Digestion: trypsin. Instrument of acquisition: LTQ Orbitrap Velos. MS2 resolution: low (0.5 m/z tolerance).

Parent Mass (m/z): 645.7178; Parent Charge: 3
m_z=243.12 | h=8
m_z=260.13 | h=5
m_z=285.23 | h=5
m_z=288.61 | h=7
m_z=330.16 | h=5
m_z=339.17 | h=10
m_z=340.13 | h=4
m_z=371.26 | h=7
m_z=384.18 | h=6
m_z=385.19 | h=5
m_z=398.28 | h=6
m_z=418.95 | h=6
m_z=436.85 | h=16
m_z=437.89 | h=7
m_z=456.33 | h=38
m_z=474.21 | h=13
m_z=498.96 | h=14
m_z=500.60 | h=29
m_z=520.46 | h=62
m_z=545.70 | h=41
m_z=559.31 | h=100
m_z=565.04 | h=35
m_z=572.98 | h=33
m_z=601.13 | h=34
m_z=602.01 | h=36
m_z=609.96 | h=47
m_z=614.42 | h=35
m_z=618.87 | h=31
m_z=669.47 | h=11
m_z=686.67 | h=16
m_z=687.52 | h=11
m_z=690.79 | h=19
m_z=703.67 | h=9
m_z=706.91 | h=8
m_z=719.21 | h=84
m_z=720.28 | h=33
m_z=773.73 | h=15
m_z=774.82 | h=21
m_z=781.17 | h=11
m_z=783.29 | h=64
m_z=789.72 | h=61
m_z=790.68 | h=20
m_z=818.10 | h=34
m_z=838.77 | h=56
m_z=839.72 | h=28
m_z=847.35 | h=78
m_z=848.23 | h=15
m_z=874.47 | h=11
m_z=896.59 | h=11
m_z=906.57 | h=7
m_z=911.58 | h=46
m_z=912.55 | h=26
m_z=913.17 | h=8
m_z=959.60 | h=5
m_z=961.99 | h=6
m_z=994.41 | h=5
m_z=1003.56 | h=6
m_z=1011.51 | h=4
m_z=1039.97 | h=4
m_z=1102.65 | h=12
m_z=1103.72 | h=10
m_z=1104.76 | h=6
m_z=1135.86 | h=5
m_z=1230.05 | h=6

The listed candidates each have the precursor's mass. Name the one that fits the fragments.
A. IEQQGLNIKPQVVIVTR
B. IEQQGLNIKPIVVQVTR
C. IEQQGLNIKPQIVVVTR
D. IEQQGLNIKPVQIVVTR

Best fit: C
Looking at matched b and y ions, we get 15 for A, 15 for B, 17 for C and 15 for D.

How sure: 99%
Marked peaks: y4+ (474.21), y8++ (456.33), y9++ +K (520.46), y12++ +LNI (690.79), y13++ +G (719.21), y15++ +QQ (847.35), y15+++ (565.04), b2+ +IE (243.12), b3+ +Q (371.26), b4+ +Q (498.96), b8+ (896.59), b14++ (781.17), b6+ or y6-NH3+ (669.47), b7+ or y14++ (783.29), y8+ or y16++ (911.58)